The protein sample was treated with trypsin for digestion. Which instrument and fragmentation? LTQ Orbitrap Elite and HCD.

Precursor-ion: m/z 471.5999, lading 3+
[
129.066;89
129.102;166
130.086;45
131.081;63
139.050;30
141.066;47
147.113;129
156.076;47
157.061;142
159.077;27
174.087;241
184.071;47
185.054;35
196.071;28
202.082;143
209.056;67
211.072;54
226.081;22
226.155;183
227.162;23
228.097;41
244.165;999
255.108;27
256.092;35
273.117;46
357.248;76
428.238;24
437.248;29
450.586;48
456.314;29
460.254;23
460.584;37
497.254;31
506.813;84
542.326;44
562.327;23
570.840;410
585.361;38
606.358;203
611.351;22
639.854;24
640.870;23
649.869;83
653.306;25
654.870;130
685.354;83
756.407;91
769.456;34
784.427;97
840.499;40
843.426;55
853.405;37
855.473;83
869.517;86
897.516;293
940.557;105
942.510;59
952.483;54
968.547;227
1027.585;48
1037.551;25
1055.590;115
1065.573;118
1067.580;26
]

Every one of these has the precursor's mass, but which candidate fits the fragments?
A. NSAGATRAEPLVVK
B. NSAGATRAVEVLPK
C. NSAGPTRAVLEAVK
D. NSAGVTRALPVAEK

It's B: NSAGATRAVEVLPK.

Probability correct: 99%
Explained peaks: 147.113 [y1]; 244.165 [y2]; 357.248 [y3]; 456.314 [y4]; 585.361 [y5]; 506.813 [y9++]; 542.326 [y10++]; 570.840 [y11++]; 606.358 [y12++]; 649.869 [y13++]; 202.082 [b2]; 273.117 [b3]; 129.102 [y1-H2O]; 130.086 [y1-NH3]; 226.155 [y2-H2O]; 562.327 [y11-NH3++]; 640.870 [y13-H2O++]; 184.071 [b2-H2O]; 185.054 [b2-NH3]; 255.108 [b3-H2O]; 256.092 [b3-NH3]; 174.087 [a2]; 129.066 [AG internal]; 131.081 [SA-CO internal]; 141.066 [SA-H2O internal]; 159.077 [SA internal]